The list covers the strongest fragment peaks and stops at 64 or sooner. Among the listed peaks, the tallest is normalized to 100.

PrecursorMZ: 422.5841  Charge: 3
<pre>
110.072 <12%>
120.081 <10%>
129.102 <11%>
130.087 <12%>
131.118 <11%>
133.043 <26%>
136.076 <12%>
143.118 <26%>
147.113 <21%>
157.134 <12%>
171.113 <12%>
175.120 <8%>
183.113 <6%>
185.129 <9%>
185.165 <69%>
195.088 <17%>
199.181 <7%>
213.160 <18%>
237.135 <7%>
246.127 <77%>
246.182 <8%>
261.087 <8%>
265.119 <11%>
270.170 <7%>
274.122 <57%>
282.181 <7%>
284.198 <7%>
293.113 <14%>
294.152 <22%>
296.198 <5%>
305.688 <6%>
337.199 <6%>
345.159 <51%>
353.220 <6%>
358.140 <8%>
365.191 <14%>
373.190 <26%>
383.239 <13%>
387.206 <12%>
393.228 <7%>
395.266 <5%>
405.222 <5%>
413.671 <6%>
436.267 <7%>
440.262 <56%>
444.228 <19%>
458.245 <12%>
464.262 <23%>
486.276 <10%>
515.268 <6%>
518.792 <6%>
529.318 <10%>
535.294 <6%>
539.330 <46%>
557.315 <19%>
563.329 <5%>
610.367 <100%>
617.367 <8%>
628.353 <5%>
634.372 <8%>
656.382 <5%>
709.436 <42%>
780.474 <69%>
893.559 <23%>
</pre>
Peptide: VLC(cam)LAVAVGHVK
Estimated probability: 99%
Other possibilities: none
Mods: carbamidomethylation on C3; Formula: C57H100N16O14S; Calculated mass: 1264.7326 Da; Precursor mass error: -1.7 ppm; Intensity explained: 80%; Bond coverage: 10 of 11; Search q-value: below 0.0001; Protein match: Large ribosomal subunit protein uL1 (RPL10A, P62906); Protein's organism: Homo sapiens; Observed mass: 1264.730 Da; Order not fixed by the main ion series: V1-L2
Fragment matches: y1+ (147.113), y2+ (246.182), y3+ (383.239), y4+ (440.262), y5+ (539.330), y5++ (270.170), y6+ (610.367), y6++ (305.688), y7+ (709.436), y8+ (780.474), y9+ (893.559), b2+ (213.160), b3+ (373.190), b4+ (486.276), b5+ (557.315), b6+ (656.382), y1-H2O+ (129.102), y1-NH3+ (130.087), a2+ (185.165), a5+ (529.318), int AV-CO (143.118), int LA-CO (157.134), int AV (171.113), int LA (185.129), int GH (195.088), int HV (237.135), int LC(cam)-CO (246.127), int LC(cam) (274.122), int LAV (284.198), int C(cam)LA (345.159), int AVGH (365.191), int LC(cam)L (387.206), int VGHV (393.228), int C(cam)LAV (444.228), int LC(cam)LA (458.245), imm. H (110.072), imm. C(cam) (133.043)

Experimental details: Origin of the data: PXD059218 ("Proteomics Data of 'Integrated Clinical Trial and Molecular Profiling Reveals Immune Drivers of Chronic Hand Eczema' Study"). The sample was obtained from Homo sapiens. Conditions of this sample: material: skin. Digestion: trypsin. Setup: Orbitrap Exploris 480, HCD.